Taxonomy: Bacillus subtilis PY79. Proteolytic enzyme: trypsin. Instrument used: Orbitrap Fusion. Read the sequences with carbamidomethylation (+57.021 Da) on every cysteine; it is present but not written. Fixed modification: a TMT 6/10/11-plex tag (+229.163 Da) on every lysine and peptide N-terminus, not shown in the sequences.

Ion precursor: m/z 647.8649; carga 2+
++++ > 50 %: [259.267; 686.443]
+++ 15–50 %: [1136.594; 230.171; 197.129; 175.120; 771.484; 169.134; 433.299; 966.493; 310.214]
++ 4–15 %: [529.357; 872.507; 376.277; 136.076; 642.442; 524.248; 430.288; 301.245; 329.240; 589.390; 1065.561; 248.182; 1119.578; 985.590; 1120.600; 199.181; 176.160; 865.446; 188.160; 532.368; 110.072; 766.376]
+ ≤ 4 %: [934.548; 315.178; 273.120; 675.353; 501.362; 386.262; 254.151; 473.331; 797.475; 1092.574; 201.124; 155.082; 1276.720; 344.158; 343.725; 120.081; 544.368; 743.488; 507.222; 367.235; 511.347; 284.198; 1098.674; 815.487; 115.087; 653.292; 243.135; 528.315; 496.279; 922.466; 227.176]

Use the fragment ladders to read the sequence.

Precursor record: m/z 647.8649 | charge 2+ | neutral mass 1293.715 Da.

Series: y; read from: C-terminus; start: water plus a proton (19.018):
y1 175.120: +156.102 = R
y? 524.248: +349.128 = a gap, perhaps W + Y
y? 653.292: +129.044 = E
y? 766.376: +113.084 = L/I
y? 865.446: +99.070 = V
y? 966.493: +101.047 = T
Whole peptide (MH+) minus the last y ion: 328.23 = V with the terminal +229.16

In the b series, reading runs from the N-terminus and begins at a proton (1.007):
b1 329.240: +328.233 = V with the terminal +229.16
b2 430.288: +101.048 = T
b3 529.357: +99.069 = V
b4 642.442: +113.085 = L/I
b5 771.484: +129.042 = E
b6 934.548: +163.064 = Y
Gap between the last b ion and the whole peptide (MH+, less water): 342.16 = a gap, perhaps R + W

Across the two ladders, b 934.548 to the complement of y 175.120: 186.06 = a gap, perhaps W, or A + D, or E + G

These steps get as far as VTVLEY(186.06 Da)R, leaving the gaps open. I and L are not distinguished.

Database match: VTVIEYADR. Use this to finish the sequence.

186.06 = AD (calculated 186.064)
Whole peptide: calculated 1293.713 Da, measured 1293.715.

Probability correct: 0.99
Peak labels: 175.12 is y1, 524.25 is y4, 653.29 is y5, 766.38 is y6, 865.45 is y7, 966.49 is y8, 329.24 is b1, 430.29 is b2, 529.36 is b3, 642.44 is b4, 771.48 is b5, 934.55 is b6, 273.12 is y2-NH3, 344.16 is y3-NH3, 507.22 is y4-NH3, 511.35 is b3-H2O, 301.25 is a1, 501.36 is a3, 743.49 is a5, 136.08 is Imm-Y, 230.17 is cleaved tag